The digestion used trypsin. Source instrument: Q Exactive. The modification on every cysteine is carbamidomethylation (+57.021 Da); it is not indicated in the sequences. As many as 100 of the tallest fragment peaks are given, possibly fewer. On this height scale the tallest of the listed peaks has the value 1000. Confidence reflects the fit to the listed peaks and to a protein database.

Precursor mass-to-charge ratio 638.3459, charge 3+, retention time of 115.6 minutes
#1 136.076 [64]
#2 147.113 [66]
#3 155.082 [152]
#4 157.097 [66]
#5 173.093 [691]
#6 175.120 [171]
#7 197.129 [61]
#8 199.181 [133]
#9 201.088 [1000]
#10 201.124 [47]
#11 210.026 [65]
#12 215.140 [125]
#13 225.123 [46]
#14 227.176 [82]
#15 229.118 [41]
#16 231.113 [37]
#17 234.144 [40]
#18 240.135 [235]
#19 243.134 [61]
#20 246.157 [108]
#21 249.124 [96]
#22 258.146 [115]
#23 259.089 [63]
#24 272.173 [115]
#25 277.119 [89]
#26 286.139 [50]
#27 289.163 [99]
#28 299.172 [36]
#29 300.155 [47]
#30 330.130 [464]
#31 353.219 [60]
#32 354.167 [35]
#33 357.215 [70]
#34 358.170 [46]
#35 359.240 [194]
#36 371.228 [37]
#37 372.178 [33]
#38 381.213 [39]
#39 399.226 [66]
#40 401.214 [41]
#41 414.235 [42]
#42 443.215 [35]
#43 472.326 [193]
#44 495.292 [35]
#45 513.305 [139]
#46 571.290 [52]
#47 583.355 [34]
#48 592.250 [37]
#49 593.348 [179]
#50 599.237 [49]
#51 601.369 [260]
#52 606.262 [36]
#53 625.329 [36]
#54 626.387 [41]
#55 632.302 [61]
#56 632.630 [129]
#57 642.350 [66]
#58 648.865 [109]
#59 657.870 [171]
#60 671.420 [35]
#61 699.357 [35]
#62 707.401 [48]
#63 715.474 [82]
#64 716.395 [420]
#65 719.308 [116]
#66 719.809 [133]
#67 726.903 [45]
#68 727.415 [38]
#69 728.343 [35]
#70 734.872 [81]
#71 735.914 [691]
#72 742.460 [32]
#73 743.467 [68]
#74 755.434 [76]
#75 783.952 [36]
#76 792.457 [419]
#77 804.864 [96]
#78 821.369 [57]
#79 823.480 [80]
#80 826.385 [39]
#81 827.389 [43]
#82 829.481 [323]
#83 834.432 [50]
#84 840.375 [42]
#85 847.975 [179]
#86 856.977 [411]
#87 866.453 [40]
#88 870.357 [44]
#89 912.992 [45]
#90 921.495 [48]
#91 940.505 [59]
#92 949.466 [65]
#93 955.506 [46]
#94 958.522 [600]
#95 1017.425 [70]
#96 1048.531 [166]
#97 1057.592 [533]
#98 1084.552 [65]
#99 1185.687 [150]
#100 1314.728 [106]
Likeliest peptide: AEELGVEKVELDELLAR
Probability correct: 0.99
Not ruled out: none
PTMs: none | Formula: C83H141N21O30 | Calculated monoisotopic mass: 1912.0153 Da | Bonds covered: 16 of 16 | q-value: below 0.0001 | Residues whose order the peaks leave open: none
Matched peaks: 157.097: int GV, 173.093: a2, 175.120: y1, 199.181: int LL-CO, 201.088: b2, 201.124: int VE-CO, 215.140: int EL-CO, 225.123: int EL-H2O, 227.176: int LL, 229.118: int VE, 240.135: int EK-H2O, 243.134: int EL, 246.157: y2, 258.146: int EK, 286.139: int GVE, 300.155: int ELG, 330.130: b3, 354.167: int EEL-H2O, 357.215: int VEK, 359.240: y3, 372.178: int EEL, 399.226: int ELGV, 414.235: int GVEK, 443.215: b4, 472.326: y4, 583.355: y5-H2O, 593.348: y10++, 601.369: y5, 648.865: y11-H2O++, 657.870: y11++, 707.401: y12++, 716.395: y6, 726.903: y13-H2O++, 728.343: b7, 735.914: y13++, 792.457: y14++, 829.481: y7, 847.975: y15-H2O++, 856.977: y15++, 912.992: y16-NH3++, 921.495: y16++, 940.505: y8-H2O, 955.506: b9, 958.522: y8, 1057.592: y9, 1084.552: b10, 1185.687: y10, 1314.728: y11